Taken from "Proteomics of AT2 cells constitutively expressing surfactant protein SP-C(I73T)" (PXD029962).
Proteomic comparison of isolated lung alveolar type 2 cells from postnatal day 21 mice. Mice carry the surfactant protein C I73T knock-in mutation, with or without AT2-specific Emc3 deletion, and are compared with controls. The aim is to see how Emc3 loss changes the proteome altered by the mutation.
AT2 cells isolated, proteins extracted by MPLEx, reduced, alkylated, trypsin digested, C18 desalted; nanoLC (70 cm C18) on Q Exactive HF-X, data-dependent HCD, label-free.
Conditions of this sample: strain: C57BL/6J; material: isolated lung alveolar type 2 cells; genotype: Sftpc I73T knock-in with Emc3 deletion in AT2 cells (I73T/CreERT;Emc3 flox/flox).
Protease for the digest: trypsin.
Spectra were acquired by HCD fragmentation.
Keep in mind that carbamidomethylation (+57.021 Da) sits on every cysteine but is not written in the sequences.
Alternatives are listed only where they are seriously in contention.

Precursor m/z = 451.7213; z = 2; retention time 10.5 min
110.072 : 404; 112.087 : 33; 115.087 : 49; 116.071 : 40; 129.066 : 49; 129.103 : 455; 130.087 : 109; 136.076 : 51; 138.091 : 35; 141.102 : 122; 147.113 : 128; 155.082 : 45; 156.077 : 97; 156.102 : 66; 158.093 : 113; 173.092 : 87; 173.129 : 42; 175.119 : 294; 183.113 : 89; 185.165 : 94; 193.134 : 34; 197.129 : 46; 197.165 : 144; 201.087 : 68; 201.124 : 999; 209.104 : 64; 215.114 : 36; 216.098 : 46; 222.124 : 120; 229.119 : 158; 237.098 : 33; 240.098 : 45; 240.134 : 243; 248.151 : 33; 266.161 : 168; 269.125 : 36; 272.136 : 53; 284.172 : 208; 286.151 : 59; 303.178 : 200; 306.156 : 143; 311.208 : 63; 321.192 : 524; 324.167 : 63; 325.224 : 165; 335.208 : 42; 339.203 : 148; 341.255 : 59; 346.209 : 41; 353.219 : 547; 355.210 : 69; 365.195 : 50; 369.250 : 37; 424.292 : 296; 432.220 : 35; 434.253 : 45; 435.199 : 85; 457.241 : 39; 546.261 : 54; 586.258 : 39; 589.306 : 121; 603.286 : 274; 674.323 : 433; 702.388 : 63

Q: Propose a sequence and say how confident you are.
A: DLAGNEQR, probability 0.99

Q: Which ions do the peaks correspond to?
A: imm. R-NH3 (112.087) | y1-NH3 (158.093) | y1 (175.119) | a2 (201.124) | b2 (229.119) | y2-NH3 (286.151) | y2 (303.178) | y3 (432.220) | y4 (546.261) | y5-NH3 (586.258) | y5 (603.286) | y6 (674.323)

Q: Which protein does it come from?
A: P2X purinoceptor 4 (P2rx4, Q9JJX6), residues 302 to 309.